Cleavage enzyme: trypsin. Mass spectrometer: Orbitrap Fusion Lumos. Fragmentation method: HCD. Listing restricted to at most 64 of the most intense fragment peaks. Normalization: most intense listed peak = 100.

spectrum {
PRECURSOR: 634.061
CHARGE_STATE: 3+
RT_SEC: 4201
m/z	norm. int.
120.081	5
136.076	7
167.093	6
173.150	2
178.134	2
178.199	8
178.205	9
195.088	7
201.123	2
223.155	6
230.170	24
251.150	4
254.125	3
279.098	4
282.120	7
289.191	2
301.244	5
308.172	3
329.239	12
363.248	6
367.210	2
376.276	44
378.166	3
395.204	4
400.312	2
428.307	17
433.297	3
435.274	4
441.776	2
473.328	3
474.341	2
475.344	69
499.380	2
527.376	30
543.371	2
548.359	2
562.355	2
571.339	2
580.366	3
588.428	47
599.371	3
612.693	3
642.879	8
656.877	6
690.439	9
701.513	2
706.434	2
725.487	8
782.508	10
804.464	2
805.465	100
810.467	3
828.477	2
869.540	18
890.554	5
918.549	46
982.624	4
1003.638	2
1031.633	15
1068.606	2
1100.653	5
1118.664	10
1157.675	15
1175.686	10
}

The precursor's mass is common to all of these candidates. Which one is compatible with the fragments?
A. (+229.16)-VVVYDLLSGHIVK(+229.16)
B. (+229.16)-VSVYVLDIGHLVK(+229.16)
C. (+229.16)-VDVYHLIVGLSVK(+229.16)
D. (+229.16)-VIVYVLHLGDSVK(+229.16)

A. In terms of matched b and y ions, the counts are 20 for A, 12 for B, 3 for C and 3 for D.

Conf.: almost certain
Ions assigned: 376.28 y1, 475.34 y2, 588.43 y3, 725.49 y4, 363.25 y4^2, 782.51 y5, 869.54 y6, 435.27 y6^2, 982.62 y7, 548.36 y8^2, 329.24 b1, 428.31 b2, 527.38 b3, 690.44 b4, 805.47 b5, 918.55 b6, 1031.63 b7, 1118.66 b8, 1175.69 b9, 656.88 b10^2, 1100.65 b8-18, 1157.68 b9-18, 301.24 a1, 400.31 a2, 499.38 a3, 890.55 a6, 1003.64 a7, 167.09 GH-28 internal, 195.09 GH internal, 201.12 LS internal, 223.16 HI-28 internal, 251.15 HI internal, 279.10 YD internal, 282.12 SGH internal, 308.17 GHI internal, 378.17 VYD internal, 395.20 LSGH internal, 136.08 immonium Y, 230.17 cleaved tag